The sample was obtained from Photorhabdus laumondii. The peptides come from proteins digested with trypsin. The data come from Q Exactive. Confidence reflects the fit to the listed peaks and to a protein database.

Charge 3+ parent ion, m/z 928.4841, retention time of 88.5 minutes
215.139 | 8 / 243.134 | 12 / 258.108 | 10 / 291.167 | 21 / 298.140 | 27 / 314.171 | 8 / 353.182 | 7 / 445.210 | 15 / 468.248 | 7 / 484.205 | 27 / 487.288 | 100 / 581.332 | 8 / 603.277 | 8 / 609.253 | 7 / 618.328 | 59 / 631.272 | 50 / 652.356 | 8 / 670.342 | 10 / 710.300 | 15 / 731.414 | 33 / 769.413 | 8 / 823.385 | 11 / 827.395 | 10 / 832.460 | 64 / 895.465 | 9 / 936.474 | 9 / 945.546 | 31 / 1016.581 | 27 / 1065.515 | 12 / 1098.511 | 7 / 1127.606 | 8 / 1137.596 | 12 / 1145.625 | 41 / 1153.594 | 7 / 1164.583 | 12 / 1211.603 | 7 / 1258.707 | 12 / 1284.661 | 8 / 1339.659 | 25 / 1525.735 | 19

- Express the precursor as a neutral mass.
  Taking the proton mass 1.00728 off the m/z and then multiplying by 3 gives 2782.430 Da.

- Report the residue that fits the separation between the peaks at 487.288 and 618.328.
  The match is methionine (M): gap 131.040, residue mass 131.040.

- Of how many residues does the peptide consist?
  Peptide length = 27 residues.

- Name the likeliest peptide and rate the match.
  GEPAEFPVN(+0.98)GVIAGWIEALTLMPVGSK, probability 95%

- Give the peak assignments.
  215.139 is int. LT, 243.134 is int. IE, 291.167 is y3, 298.140 is int. EPA, 314.171 is int. IEA, 445.210 is int. PAEF, 468.248 is int. PVN(+0.98)GV, 484.205 is b5, 487.288 is y5, 581.332 is int. PVN(+0.98)GVI, 603.277 is a6, 618.328 is y6, 631.272 is b6, 731.414 is y7, 827.395 is b8, 832.460 is y8, 945.546 is y9, 1016.581 is y10, 1098.511 is b11, 1127.606 is y11-H2O, 1145.625 is y11, 1211.603 is b12, 1258.707 is y12, 1339.659 is b14, 1525.735 is b15

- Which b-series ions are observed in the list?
  b5, b6, b8, b11, b12, b14 and b15.